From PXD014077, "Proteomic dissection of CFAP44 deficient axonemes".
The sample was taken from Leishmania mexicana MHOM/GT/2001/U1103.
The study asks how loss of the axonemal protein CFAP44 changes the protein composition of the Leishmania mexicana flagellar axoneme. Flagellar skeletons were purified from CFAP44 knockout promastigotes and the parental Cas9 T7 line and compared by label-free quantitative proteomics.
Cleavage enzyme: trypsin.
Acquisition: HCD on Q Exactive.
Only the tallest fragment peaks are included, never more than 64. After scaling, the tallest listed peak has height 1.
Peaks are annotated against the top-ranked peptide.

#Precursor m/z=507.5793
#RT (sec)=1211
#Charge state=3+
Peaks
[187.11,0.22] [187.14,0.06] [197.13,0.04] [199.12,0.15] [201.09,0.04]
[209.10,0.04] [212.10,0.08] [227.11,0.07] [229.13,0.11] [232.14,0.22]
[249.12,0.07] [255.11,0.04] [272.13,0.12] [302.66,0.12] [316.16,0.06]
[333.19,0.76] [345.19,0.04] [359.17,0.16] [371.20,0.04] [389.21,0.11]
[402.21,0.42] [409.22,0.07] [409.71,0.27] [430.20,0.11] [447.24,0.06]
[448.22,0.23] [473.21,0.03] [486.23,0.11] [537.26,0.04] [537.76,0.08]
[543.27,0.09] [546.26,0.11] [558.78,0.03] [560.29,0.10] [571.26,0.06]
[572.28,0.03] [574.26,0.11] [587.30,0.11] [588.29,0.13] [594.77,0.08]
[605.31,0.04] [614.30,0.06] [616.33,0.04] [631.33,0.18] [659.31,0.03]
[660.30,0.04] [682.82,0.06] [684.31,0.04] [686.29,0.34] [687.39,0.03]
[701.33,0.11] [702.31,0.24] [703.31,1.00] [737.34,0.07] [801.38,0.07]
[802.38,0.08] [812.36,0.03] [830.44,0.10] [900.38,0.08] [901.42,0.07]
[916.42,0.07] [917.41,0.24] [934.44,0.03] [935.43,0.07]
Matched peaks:
b6 703.31
y3 333.19
b4 402.21
b6-NH3 686.29
y7^2+ 409.71
y6-NH3 702.31
b8 917.41
y4 448.22
RN(+0.98)S internal 359.17
b5 588.29
DR internal 272.13
y5^2+ 302.66
y4-H2O 430.20
DVDR internal 486.23
y6-H2O 701.33
y2-NH3 229.13
y5-NH3 587.30
b7 802.38
b10^2+ 594.77
b8-NH3 900.38
y8-NH3 916.42
b2-NH3 227.11
y7-NH3 801.38
b5-NH3 571.26
y12^2+ 682.82
y3-NH3 316.16
b3 345.19
VDR internal 371.20
b9^2+ 537.26
Match: RSTGWDVDRN(+0.98)SAR
Est. probability: 0.99
Theoretical neutral mass: 1519.7128 Da; Precursor error: +2.2 ppm; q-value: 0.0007; Observed mass: 1519.716 Da